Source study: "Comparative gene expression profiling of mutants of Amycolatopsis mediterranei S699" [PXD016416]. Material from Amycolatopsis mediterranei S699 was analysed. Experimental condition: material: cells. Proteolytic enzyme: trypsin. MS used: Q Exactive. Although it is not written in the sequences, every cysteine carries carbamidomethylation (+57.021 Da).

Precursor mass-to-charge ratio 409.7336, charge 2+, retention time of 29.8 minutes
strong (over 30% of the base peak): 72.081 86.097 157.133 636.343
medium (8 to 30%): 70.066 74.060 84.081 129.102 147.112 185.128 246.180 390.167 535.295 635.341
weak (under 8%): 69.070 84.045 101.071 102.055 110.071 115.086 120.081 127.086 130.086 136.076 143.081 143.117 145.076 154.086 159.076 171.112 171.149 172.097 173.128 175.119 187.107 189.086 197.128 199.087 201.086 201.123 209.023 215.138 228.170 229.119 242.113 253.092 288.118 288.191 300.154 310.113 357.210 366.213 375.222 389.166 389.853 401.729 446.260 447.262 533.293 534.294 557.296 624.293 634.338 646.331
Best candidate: AITSAEVK (confident, 99%)
Modifications: none
Explained intensity: 67%
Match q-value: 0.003
Source protein: DUF4177 domain-containing protein (RAM_10370, A0A9R0NTX1)
Protein positions: 41-48
Organism: Amycolatopsis mediterranei
Measured neutral mass: 817.453 Da
What each peak is: 157.13 -> a2+, 86.10 -> imm(L/I), 72.08 -> imm(V), 129.10 -> y1-H2O+, 84.08 -> imm(K-NH3), 185.13 -> b2+, 246.18 -> y2+, 147.11 -> y1+, 74.06 -> imm(T), 130.09 -> y1-NH3+, 84.05 -> imm(E-H2O), 389.17 -> internal TSAE, 102.06 -> imm(E), 634.34 -> y6+, 197.13 -> internal IT-H2O, 201.09 -> internal AE, 201.12 -> internal EV-CO, 215.14 -> internal IT, 159.08 -> internal SA, 357.21 -> y3-H2O+, 189.09 -> internal TS, 300.15 -> internal AEV, 375.22 -> y3+, 533.29 -> y5+, 229.12 -> internal EV, 288.12 -> internal SAE, 228.17 -> y2-H2O+, 446.26 -> y4+